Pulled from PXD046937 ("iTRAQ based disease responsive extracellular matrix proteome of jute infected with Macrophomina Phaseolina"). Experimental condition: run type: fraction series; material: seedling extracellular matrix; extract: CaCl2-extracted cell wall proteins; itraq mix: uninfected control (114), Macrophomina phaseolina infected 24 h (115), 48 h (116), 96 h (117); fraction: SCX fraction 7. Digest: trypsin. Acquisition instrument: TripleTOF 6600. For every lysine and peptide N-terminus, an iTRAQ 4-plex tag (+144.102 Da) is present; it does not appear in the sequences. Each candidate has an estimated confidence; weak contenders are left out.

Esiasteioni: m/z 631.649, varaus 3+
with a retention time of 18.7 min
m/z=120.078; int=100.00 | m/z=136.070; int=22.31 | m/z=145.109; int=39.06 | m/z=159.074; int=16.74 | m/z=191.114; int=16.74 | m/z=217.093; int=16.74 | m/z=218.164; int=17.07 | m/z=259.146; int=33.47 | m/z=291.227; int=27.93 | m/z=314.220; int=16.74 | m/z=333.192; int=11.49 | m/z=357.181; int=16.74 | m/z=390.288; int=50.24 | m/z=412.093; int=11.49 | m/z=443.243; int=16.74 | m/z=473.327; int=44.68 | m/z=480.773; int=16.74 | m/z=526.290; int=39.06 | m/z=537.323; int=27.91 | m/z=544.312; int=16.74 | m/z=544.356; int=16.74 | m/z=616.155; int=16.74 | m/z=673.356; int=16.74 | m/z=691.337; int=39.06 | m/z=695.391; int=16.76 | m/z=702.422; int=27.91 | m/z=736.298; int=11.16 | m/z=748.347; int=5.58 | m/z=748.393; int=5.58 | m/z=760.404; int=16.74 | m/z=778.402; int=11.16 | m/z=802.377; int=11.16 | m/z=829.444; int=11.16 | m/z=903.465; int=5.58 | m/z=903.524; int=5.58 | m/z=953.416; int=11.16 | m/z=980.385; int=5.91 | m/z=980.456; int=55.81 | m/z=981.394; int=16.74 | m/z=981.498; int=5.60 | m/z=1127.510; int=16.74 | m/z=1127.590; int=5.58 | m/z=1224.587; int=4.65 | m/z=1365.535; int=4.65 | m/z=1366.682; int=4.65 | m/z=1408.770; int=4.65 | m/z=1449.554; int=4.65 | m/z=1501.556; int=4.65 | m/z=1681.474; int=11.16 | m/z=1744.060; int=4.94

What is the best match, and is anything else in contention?
NPSTFSSDFASAM(ox)VK - secure

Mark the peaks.
y1 (291.23), y2 (390.29), y3 (537.32), y5 (695.39), b1 (259.15), b3 (443.24), b5 (691.34), b6 (778.40), b8 (980.46), b9 (1127.51), y3-CH4SO (473.33), y4-CH4SO (544.36), y6-CH4SO (702.42), y6-H2O (748.39), b4-H2O (526.29), b5-H2O (673.36), b6-H2O (760.40), int(AS) (159.07), Imm-F (120.08), cleaved tag (145.11)

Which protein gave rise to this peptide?
Peroxidase (COLO4_27523, A0A1R3HQZ1), residues 296 to 310.

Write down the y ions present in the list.
y1, y2, y3 and y5.

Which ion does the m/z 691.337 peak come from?
The peak at m/z 691.337 is b5: the first 5 residues (NPSTF), charge 1+.